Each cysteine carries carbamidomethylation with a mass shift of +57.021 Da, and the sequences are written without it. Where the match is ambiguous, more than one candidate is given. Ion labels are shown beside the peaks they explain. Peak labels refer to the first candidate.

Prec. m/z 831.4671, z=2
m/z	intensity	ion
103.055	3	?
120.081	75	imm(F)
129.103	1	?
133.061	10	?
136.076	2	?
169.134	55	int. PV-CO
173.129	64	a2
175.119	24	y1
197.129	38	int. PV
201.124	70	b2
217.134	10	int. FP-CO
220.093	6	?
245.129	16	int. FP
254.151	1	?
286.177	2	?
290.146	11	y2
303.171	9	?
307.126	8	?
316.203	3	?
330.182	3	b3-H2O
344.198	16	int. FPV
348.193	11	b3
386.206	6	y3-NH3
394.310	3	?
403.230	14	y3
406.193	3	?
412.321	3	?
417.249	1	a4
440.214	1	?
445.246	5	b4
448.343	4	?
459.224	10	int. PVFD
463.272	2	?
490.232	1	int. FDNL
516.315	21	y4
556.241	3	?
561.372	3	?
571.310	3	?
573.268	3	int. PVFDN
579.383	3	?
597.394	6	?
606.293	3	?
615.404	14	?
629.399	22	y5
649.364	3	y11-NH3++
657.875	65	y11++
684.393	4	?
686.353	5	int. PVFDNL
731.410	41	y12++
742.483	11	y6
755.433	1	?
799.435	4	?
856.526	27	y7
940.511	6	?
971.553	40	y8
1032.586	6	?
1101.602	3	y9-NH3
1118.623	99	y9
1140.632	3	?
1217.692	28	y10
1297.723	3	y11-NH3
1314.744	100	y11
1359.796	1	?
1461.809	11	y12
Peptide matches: {"SIFPVFDNLLLLDR": "99%"}
Elemental formula: C79H124N18O21; Error: +0.5 ppm; Intensity explained: 88%; Bonds covered: 12 of 13; Order not fixed by the main ion series: S1-I2

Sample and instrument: Sample: Homo sapiens. Experimental condition: material: bladder tissue; method: LC-MS/MS, Q Exactive HF. Fragmentation = HCD.